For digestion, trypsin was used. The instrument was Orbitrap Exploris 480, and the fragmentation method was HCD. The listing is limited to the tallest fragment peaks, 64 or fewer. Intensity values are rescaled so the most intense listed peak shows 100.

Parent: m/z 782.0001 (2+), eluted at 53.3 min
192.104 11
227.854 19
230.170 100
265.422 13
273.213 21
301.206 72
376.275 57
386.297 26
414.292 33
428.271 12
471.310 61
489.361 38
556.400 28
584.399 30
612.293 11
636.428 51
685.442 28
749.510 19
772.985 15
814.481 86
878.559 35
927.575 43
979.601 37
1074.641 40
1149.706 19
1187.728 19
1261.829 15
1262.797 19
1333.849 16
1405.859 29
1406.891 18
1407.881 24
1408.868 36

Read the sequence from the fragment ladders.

Precursor record: m/z 782.0001 | charge 2+ | neutral mass 1561.986 Da.

y ladder, starting at 19.018 for water plus a proton, read from the C-terminus:
y1 376.275: +357.257 = K(+229.16)
y2 489.361: +113.086 = L/I
y3 636.428: +147.067 = F
y4 749.510: +113.082 = L/I
y5 878.559: +129.049 = E
y6 979.601: +101.042 = T
y8 1149.706: +170.105 = possibly A + V, or G + L/I
y9 1262.797: +113.091 = L/I
Subtract the last y ion from the whole peptide (MH+): 300.20 = A with the terminal +229.16

The b series is read from the N-terminus and starts from a proton (1.007):
b1 301.206: +300.199 = A with the terminal +229.16
b2 414.292: +113.086 = L/I
b3 471.310: +57.018 = G
b4 584.399: +113.089 = L/I
b5 685.442: +101.043 = T
b6 814.481: +129.039 = E
b7 927.575: +113.094 = L/I
b8 1074.641: +147.066 = F
b9 1187.728: +113.087 = L/I
Step from the last b ion to MH+ less water: 357.25 = K(+229.16)

The spectrum matches (tmt)-ALGITEIFIK(tmt), whose calculated mass is 1561.985 Da. The masses do not tell L from I, so that choice is not read from the ladders.

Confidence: very strong
Explained peaks: 376.275 y(1), 489.361 y(2), 636.428 y(3), 749.510 y(4), 878.559 y(5), 979.601 y(6), 1149.706 y(8), 1262.797 y(9), 301.206 b(1), 414.292 b(2), 471.310 b(3), 584.399 b(4), 685.442 b(5), 814.481 b(6), 927.575 b(7), 1074.641 b(8), 1187.728 b(9), 273.213 a(1), 386.297 a(2), 556.400 a(4), 772.985 prec-H2O(2+), 230.170 intact tag